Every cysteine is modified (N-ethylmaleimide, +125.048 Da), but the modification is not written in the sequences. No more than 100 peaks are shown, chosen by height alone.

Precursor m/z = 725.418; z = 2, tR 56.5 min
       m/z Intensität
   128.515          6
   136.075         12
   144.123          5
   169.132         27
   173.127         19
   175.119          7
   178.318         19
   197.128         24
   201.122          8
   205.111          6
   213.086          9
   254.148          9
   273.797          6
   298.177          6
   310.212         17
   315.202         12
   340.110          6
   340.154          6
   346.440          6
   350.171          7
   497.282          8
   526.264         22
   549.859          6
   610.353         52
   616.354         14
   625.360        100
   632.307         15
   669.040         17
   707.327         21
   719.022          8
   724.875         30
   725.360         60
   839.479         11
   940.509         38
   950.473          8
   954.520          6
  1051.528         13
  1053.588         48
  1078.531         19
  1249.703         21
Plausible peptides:
  SIPVLTTQPPTPAK [99%]
Modified residues: none
Chemical formula: C66H112N16O20
Calculated mass: 1448.8239 Da
Bonds covered: 7 of 13
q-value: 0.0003
Precursor neutral mass: 1448.821 Da
Stretches of unproven order: S1-I2, T7-Q8, P9-T11, P12-K14
Fragment assignments: 315.202 -> y(3), 610.353 -> y(6), 839.479 -> y(8), 940.509 -> y(9), 1053.588 -> y(10), 1249.703 -> y(12), 625.360 -> y(12)(2+), 201.122 -> b(2), 298.177 -> b(3), 616.354 -> y(12)-H2O(2+), 173.127 -> a(2), 169.132 -> int. PV-CO, 197.128 -> int. PV, 310.212 -> int. IPV

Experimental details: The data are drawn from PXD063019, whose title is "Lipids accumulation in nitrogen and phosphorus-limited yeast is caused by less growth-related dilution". Organisms in this study: Yarrowia lipolytica and Rhodotorula toruloides. Sample conditions: strain: IFO0880; material: cells; method: label-free data-dependent acquisition, Orbitrap Fusion Lumos. Digested with trypsin. Fragmented using HCD.